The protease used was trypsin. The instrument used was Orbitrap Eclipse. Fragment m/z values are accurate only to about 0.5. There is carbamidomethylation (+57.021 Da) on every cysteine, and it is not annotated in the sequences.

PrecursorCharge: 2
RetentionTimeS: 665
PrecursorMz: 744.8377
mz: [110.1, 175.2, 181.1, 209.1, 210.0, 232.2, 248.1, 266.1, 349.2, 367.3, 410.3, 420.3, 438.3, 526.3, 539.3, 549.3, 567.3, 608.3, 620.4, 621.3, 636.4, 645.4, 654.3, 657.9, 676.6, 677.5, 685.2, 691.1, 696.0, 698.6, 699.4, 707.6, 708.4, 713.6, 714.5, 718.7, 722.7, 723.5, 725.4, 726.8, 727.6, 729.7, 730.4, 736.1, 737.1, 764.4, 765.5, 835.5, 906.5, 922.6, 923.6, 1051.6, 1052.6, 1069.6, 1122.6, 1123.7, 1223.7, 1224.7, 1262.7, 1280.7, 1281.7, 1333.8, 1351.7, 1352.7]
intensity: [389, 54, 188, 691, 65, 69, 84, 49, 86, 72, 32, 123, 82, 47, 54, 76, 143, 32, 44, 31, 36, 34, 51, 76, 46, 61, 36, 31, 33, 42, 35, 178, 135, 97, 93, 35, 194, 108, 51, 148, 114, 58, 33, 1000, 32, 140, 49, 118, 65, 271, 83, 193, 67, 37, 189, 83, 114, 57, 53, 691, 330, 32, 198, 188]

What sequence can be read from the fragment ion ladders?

A neutral mass of 1487.661 Da follows from the precursor at m/z 744.8377 with charge 2+.

Start at 19.018 (water plus a proton) and follow the y series from the C-terminus:
y1 175.2: +156.2 = R
y ion 620.4: +445.2 = a gap, not read here
y ion 707.6: +87.2 = S
y ion 764.4: +56.8 = G
y ion 835.5: +71.1 = A
y ion 922.6: +87.1 = S
y ion 1051.6: +129.0 = E
y ion 1122.6: +71.0 = A
y ion 1223.7: +101.1 = T
y ion 1280.7: +57.0 = G
y ion 1351.7: +71.0 = A
Gap between the last y ion and the whole peptide (MH+): 137.0 = H

b ions read from the N-terminal end; the starting point is a proton (1.007):
b2 209.1: +208.1 = a gap that could be A + H
b3 266.1: +57.0 = G
b4 367.3: +101.2 = T
b5 438.3: +71.0 = A
b6 567.3: +129.0 = E
b7 654.3: +87.0 = S
b8 725.4: +71.1 = A
b ion 1069.6: +344.2 = a gap, not read here

b 1069.6 plus y 620.4 differs from the neutral mass plus two protons by 200.3 = a gap that could be A + E, or L/I + S, or T + V
b 1069.6 plus y 175.2 differs from the neutral mass plus two protons by 244.9 = a gap that could be M + N

That gives HAGTAESAGS[gap 200.3][gap 244.9]R; these steps do not settle the rest.

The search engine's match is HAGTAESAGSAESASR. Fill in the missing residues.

- AE: calculated 200.080, observed 200.3
- SAS: calculated 245.101, observed 244.9
Total: 1487.660 Da calculated, 1487.661 Da from the precursor.

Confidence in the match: 99%
Ion assignments: y1 at 175.2, a2 at 181.1, b2 at 209.1, b3-H2O at 248.1, b3 at 266.1, b4-H2O at 349.2, b4 at 367.3, a5 at 410.3, y4 or b5-H2O at 420.3, b5 at 438.3, a6 at 539.3, b6 at 567.3, y6 at 620.4, b7-H2O at 636.4, b7 at 654.3, y15++ at 676.6, y7 at 707.6, b8 at 725.4, precursor-H2O++ at 736.1, y8 at 764.4, y8 isotope at 765.5, y9 at 835.5, y10 at 922.6, y10 isotope at 923.6, y11 at 1051.6, y11 isotope at 1052.6, b12 at 1069.6, y12 at 1122.6, y12 isotope at 1123.7, y13 at 1223.7, y13 isotope at 1224.7, y14-H2O at 1262.7, y14 at 1280.7, y14 isotope at 1281.7, y15-H2O at 1333.8, y15 at 1351.7, y15 isotope at 1352.7